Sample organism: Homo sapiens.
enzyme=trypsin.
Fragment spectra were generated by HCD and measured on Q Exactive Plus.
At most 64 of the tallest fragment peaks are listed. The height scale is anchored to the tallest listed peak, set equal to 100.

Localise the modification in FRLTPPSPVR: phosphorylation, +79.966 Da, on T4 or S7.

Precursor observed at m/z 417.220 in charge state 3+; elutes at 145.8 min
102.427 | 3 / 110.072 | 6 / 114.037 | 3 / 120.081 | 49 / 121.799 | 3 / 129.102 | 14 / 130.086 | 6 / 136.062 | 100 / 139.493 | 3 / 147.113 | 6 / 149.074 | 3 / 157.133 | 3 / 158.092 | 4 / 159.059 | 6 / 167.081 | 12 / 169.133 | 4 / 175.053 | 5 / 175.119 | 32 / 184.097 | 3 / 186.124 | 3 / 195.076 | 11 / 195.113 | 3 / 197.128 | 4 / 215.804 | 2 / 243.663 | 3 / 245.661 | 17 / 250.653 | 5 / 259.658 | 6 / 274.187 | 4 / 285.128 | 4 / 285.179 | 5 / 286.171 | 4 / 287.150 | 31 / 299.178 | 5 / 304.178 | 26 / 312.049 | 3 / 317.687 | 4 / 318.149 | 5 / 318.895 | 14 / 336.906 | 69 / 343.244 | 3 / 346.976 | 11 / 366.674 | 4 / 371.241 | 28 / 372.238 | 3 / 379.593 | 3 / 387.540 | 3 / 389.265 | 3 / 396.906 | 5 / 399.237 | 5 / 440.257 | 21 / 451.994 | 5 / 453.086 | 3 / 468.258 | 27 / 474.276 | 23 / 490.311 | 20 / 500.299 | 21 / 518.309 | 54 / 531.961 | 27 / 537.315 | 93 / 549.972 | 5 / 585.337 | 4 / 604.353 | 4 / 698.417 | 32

The evidence from b4++ at 259.658, y5++ at 318.149 and b4 at 518.309 fits S7 and not T4. S7 is the site: FRLTPPS[+79.9663]PVR.

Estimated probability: 99%
Peak annotations:
- 175.119: y1
- 274.187: y2
- 371.241: y3
- 186.124: y3++
- 318.149: y5++
- 366.674: y6++
- 304.178: b2
- 518.309: b4
- 259.658: b4++
- 158.092: y1-NH3
- 440.257: y4-H3PO4
- 537.315: y5-H3PO4
- 317.687: y6-H3PO4++
- 287.150: b2-NH3
- 500.299: b4-H2O
- 250.653: b4-H2O++
- 299.178: b5-H2O++
- 389.265: a3
- 490.311: a4
- 169.133: internal-PV-CO
- 195.113: internal-PP
- 197.128: internal-PV
- 120.081: imm. F